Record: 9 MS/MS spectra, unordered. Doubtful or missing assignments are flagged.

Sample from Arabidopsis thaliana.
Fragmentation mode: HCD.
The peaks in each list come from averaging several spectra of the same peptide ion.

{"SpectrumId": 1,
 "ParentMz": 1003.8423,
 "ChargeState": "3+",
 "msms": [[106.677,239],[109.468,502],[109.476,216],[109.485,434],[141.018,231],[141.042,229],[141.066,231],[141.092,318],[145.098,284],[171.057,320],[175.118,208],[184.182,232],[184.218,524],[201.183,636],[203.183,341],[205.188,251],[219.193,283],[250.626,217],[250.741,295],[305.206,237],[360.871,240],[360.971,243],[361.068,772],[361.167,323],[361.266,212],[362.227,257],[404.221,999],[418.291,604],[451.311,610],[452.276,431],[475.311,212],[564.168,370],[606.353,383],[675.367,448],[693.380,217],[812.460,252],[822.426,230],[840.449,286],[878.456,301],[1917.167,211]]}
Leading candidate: (+304.21)-GLMSFPLDGNNSTDFIEDW(+15.99)VK(+304.21)
Assignment confidence: 90%
Interpreted peaks: 305.206 intact tag | 362.227 b1 | 451.311 y1 | 475.311 b2 | 606.353 b3 | 675.367 b4-H2O | 693.380 b4 | 812.460 a5 | 840.449 b5

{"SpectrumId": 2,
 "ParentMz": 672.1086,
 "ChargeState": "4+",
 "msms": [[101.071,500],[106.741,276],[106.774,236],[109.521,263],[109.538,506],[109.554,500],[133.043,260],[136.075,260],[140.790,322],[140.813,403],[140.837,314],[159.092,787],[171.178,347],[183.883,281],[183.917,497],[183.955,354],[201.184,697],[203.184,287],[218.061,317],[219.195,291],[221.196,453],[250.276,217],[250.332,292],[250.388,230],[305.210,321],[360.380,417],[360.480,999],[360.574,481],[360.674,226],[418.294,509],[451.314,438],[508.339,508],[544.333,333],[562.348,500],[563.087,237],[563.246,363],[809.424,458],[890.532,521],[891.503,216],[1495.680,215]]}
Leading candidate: (+304.21)-IGSLSQVSGVLGC(+57.02)QWGDEGK(+304.21)
Assignment confidence: 90%
Interpreted peaks: 101.071 imm Q | 133.043 imm C(cam) | 159.092 imm W | 305.210 intact tag | 418.294 b1 | 451.314 y1 | 508.339 y2 | 544.333 b3-H2O | 562.348 b3 | 809.424 y5 | 890.532 b6

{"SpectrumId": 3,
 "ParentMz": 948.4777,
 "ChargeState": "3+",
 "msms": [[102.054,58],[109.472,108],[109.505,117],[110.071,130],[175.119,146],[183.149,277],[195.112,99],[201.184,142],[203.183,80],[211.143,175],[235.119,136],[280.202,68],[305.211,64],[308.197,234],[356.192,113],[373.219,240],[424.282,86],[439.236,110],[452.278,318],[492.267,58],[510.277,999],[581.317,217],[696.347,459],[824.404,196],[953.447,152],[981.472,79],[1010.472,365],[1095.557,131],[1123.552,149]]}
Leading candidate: (+304.21)-FEDQEGLPPIMTSLEVQDHPTR
Assignment confidence: 99%
Interpreted peaks: 102.054 imm E | 110.071 imm H | 175.119 y1 | 183.149 internal-LP-CO | 195.112 internal-PP | 211.143 internal-LP | 235.119 internal-HP | 305.211 intact tag | 308.197 internal-LPP | 356.192 y3-NH3 | 373.219 y3 | 424.282 a1 | 439.236 internal-PPIM | 452.278 b1 | 492.267 y4-H2O | 510.277 y4 | 581.317 b2 | 696.347 b3 | 824.404 b4 | 953.447 b5 | 981.472 y8 | 1010.472 b6 | 1095.557 a7 | 1123.552 b7

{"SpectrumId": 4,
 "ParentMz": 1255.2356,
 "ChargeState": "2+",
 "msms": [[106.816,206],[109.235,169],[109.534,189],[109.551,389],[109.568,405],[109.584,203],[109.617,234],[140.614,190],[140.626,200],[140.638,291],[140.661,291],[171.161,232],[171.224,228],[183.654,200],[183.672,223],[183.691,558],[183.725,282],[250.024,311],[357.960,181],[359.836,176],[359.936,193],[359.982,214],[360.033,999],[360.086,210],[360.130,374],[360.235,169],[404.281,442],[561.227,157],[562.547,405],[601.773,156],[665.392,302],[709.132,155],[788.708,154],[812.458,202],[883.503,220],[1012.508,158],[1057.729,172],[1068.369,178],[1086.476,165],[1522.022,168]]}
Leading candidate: (+304.21)-VFNFAAGPATLPENVLLK(+304.21)
Assignment confidence: 60%
Interpreted peaks: 404.281 b1 | 665.392 b3 | 812.458 b4 | 883.503 b5

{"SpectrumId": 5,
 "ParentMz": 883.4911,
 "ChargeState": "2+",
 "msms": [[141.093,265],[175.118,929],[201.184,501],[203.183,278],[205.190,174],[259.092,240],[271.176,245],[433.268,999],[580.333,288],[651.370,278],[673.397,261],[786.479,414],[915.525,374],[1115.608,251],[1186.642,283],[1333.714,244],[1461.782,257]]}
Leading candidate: (+304.21)-QFAAEEISAQVLR
Assignment confidence: 99%
Interpreted peaks: 175.118 y1 | 259.092 internal-EE | 271.176 y2-NH3 | 433.268 b1 | 580.333 b2 | 651.370 b3 | 673.397 y6 | 786.479 y7 | 915.525 y8 | 1115.608 y10 | 1186.642 y11 | 1333.714 y12

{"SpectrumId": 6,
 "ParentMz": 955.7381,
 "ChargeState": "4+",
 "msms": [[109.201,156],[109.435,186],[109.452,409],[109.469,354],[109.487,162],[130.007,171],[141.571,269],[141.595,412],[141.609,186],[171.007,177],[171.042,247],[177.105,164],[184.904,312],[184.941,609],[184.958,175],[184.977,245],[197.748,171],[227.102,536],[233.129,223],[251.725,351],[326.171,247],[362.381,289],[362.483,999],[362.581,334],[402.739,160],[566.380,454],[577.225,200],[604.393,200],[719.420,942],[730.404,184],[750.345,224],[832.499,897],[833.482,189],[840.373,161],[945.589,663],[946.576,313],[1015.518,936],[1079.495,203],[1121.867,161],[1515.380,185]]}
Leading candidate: (+304.21)-SLVDLLPEINVVAGDPYNSDPIDPEFM(+15.99)GVEVR
Assignment confidence: 60%
Interpreted peaks: 326.171 internal-DPI | 577.225 internal-PYNSD | 604.393 b3 | 719.420 b4 | 832.499 b5 | 945.589 b6 | 1015.518 y9-CH4SO | 1079.495 y9

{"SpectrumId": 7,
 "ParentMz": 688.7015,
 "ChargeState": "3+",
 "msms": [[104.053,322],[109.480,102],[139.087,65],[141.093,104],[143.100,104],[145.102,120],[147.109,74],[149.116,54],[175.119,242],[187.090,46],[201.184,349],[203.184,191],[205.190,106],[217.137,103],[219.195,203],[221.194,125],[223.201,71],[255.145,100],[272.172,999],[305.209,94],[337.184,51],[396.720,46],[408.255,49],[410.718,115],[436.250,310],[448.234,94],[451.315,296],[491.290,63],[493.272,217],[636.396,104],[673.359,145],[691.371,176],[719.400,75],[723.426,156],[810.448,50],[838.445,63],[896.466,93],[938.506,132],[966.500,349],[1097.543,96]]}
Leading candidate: (+304.21)-MGPTFGAMMISGQK(+304.21)
Assignment confidence: 99%
Interpreted peaks: 104.053 imm M | 305.209 intact tag | 408.255 a1 | 436.250 b1 | 451.315 y1 | 493.272 b2 | 636.396 y3 | 673.359 b4-H2O | 691.371 b4 | 723.426 y4 | 810.448 a5 | 838.445 b5 | 938.506 a7 | 966.500 b7 | 1097.543 b8

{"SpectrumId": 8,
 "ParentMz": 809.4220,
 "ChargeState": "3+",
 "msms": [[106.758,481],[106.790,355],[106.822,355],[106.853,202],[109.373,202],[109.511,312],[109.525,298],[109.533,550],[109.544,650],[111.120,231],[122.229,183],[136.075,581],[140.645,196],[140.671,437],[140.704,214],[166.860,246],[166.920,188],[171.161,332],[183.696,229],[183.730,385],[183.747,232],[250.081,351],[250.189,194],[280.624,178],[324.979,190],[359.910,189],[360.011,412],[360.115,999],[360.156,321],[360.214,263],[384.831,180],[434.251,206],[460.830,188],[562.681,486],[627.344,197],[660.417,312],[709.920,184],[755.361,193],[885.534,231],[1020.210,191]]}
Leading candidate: (+304.21)-ELIGPAMYFGLMGDGQPIGR
Assignment confidence: 60%
Interpreted peaks: 136.075 imm Y | 434.251 b1 | 627.344 y6 | 660.417 b3 | 885.534 b6

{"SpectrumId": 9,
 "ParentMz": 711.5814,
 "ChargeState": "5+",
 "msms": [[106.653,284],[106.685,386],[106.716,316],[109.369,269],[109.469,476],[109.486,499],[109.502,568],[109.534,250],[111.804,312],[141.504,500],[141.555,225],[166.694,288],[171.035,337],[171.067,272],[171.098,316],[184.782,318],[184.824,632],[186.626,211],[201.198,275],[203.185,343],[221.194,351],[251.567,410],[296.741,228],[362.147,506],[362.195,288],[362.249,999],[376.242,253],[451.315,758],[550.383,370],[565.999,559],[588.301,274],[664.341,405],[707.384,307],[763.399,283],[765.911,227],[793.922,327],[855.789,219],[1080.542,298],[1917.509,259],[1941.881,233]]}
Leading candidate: (+304.21)-AC(+57.02)GAVIVNRPDELQESDIGTGAGLFEVK(+304.21)
Assignment confidence: 60%
Interpreted peaks: 376.242 b1 | 451.315 y1 | 550.383 y2 | 664.341 b4 | 763.399 b5 | 793.922 b12(2+)